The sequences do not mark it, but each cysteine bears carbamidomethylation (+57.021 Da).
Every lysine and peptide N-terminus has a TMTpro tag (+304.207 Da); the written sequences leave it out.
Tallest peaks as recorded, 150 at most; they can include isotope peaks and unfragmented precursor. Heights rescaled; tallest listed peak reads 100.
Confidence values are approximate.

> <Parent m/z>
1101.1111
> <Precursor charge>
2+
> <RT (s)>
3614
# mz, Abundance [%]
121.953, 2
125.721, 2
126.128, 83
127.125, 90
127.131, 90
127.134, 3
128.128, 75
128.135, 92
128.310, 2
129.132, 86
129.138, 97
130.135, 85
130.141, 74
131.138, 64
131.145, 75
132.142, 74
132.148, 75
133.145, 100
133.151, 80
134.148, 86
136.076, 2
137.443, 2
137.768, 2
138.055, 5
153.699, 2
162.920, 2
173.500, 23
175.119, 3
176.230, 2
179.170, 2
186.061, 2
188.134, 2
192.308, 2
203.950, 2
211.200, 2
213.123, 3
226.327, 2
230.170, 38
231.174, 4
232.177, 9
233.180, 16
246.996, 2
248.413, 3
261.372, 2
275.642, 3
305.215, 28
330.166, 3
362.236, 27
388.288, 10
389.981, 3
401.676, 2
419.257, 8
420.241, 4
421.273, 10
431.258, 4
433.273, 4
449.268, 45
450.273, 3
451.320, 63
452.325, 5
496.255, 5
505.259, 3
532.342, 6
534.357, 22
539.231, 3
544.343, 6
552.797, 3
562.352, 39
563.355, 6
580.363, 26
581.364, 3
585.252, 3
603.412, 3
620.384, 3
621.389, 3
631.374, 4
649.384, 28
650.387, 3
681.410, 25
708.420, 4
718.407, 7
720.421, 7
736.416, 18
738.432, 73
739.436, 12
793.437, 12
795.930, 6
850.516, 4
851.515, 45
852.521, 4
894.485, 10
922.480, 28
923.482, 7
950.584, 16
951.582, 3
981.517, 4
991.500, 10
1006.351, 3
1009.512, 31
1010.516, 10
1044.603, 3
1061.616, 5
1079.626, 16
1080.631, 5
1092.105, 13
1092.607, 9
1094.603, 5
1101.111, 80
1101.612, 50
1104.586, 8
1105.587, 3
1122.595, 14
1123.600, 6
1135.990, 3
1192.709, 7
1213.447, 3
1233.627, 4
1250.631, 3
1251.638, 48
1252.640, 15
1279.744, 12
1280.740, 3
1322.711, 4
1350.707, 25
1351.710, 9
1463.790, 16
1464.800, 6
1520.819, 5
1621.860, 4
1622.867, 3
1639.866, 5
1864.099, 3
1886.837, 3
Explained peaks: y(1) 451.32 | y(2) 580.36 | y(3) 681.41 | y(4) 738.43 | y(5) 851.52 | y(6) 950.58 | y(7) 1079.63 | y(8) 1192.71 | y(9) 1279.74 | y(13) 1639.87 | b(1) 362.24 | b(2) 449.27 | b(3) 562.35 | b(4) 649.38 | b(5) 736.42 | b(6) 793.44 | b(7) 922.48 | b(8) 1009.51 | b(9) 1122.60 | b(10) 1251.64 | b(11) 1350.71 | b(12) 1463.79 | b(13) 1520.82 | b(14) 1621.86 | y(4)-H2O 720.42 | y(7)-H2O 1061.62 | b(2)-H2O 431.26 | b(3)-H2O 544.34 | b(4)-H2O 631.37 | b(5)-H2O 718.41 | b(8)-H2O 991.50 | b(9)-H2O 1104.59 | b(10)-H2O 1233.63 | a(2) 421.27 | a(3) 534.36 | a(4) 621.39 | a(5) 708.42 | a(7) 894.49 | a(8) 981.52 | a(9) 1094.60 | a(11) 1322.71 | p-H2O^2+ 1092.11 | p^2+ 1101.11 | internal ESI 330.17 | tag ion 305.22 | reporter ion 126.13 | reporter ion 127.13 | reporter ion 127.13 | reporter ion 127.13 | reporter ion 128.13 | reporter ion 128.14 | reporter ion 129.13 | reporter ion 129.14 | reporter ion 130.14 | reporter ion 130.14 | reporter ion 131.14 | reporter ion 131.15 | reporter ion 132.14 | reporter ion 132.15 | reporter ion 133.15 | reporter ion 133.15 | reporter ion 134.15 | b(2) M+1 450.27 | y(1) M+1 452.33 | b(3) M+1 563.36 | y(2) M+1 581.36 | b(4) M+1 650.39 | y(4) M+1 739.44 | y(5) M+1 852.52 | b(7) M+1 923.48 | y(6) M+1 951.58 | b(8) M+1 1010.52 | y(7) M+1 1080.63 | p-H2O^2+ M+1 1092.61 | p^2+ M+1 1101.61 | b(9)-H2O M+1 1105.59 | b(9) M+1 1123.60 | b(10) M+1 1252.64 | y(9) M+1 1280.74 | b(11) M+1 1351.71 | b(12) M+1 1464.80 | b(14) M+1 1622.87
Suggested sequence: GSISSGESIEVLGTEK
Confidence: very high
Mods: only the fixed ones; Molecular formula: C82[13C]14H163N19[15N]4O34; Calculated monoisotopic mass: 2200.2084 Da; Precursor mass error: -0.3 ppm; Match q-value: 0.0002

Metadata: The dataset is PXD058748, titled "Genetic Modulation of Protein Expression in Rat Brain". Sample origin: Rattus norvegicus. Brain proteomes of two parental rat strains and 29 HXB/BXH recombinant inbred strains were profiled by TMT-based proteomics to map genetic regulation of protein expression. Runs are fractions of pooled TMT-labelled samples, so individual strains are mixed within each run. Sample conditions: material: whole brain. The peptides result from digestion with trypsin. Spectra were recorded on Orbitrap Fusion using HCD fragmentation.